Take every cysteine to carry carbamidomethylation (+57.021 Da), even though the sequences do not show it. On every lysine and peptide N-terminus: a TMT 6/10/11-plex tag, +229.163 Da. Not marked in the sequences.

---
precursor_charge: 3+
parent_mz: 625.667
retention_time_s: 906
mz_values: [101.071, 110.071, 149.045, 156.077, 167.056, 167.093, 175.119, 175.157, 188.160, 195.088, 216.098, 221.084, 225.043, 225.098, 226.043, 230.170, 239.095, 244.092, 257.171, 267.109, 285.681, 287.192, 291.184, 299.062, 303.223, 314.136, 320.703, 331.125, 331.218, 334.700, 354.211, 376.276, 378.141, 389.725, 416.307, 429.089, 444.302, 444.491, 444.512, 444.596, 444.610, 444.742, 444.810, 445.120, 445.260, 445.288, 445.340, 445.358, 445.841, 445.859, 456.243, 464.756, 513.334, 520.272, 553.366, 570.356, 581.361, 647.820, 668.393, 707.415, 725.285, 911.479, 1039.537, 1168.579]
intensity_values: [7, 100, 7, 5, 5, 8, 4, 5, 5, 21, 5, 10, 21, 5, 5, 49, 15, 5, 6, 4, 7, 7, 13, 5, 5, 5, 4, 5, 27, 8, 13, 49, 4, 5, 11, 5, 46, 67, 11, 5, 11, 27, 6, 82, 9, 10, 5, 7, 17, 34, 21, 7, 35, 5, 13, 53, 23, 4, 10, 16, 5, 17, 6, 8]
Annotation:
y1+ +K: 376.276
y2+ +H: 513.334
y2++: 257.171
y3+ +G: 570.356
y3++: 285.681
y4+ +H: 707.415
y4++: 354.211
y9++: 647.820
b1+ +T: 331.218
b2+ +I: 444.302
b3+ +H: 581.361
b3++: 291.184
b4+ +S: 668.393
b4++: 334.700
b6+ +QD: 911.479
b6++: 456.243
b7+ +Q: 1039.537
b7++: 520.272
b8+ +E: 1168.579
b5-H2O++: 389.725
a1+: 303.223
a2+: 416.307
a3+: 553.366
int. HG-CO: 167.093
int. HG: 195.088
int. SQ: 216.098
int. HS: 225.098
int. QD: 244.092
int. EH: 267.109
int. SQD: 331.125
immonium Q: 101.071
immonium H: 110.071
cleaved tag: 230.170
Shortlist: {"TIHSQDQEHGHK": "high, 99%"}
Mods: only the fixed ones; Calculated mass: 1873.9801 Da; Cleavages seen: 10 of 11; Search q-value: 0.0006; Precursor neutral mass: 1873.979 Da; Stretches of unproven order: Q5-D6

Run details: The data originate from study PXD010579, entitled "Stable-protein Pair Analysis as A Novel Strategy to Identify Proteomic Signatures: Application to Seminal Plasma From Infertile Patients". Sample species: Homo sapiens. Sample conditions: material: seminal plasma. Protease: trypsin. Fragment spectra were generated by HCD and measured on LTQ Orbitrap Velos.